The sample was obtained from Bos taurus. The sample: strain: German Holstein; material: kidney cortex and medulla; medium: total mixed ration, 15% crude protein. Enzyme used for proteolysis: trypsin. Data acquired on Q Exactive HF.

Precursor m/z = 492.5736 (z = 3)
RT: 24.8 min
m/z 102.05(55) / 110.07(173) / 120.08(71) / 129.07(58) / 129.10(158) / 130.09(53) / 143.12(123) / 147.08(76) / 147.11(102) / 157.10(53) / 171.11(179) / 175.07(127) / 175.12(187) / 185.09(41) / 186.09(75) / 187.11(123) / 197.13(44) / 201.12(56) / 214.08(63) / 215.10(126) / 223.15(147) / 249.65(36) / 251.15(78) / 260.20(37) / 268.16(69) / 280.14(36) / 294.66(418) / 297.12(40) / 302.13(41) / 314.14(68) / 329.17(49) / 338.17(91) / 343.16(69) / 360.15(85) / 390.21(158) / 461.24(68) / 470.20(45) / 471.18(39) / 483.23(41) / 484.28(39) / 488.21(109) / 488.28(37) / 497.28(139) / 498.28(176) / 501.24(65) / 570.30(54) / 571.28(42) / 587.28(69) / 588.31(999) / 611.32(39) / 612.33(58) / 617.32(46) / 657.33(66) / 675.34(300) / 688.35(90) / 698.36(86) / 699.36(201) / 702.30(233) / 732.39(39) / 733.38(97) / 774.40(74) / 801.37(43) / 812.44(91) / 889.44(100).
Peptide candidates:
1. SSGQQVDVSPTSQR: 99%
Elemental formula: C58H98N20O25
Calculated mass: 1474.7012 Da
Precursor error: -1.5 ppm
Backbone bonds with an ion: 9 of 13
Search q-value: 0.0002
Protein: Aconitate hydratase, mitochondrial (ACO2, P20004)
Peptide ends: one end was not made by the enzyme
Matched peaks: 175.12 = y1, 390.21 = y3, 588.31 = y5, 294.66 = y5^2, 675.34 = y6, 338.17 = y6^2, 774.40 = y7, 889.44 = y8, 175.07 = b2, 360.15 = b4, 488.21 = b5, 587.28 = b6, 702.30 = b7, 801.37 = b8, 570.30 = y5-H2O, 571.28 = y5-NH3, 657.33 = y6-H2O, 329.17 = y6-H2O^2, 214.08 = b3-H2O, 470.20 = b5-H2O, 471.18 = b5-NH3, 147.08 = a2, 157.10 = int. SP-CO, 185.09 = int. SP, 186.09 = int. GQ, 187.11 = int. VS, 215.10 = int. VD, 302.13 = int. DVS, 314.14 = int. GQQ, 343.16 = int. QVD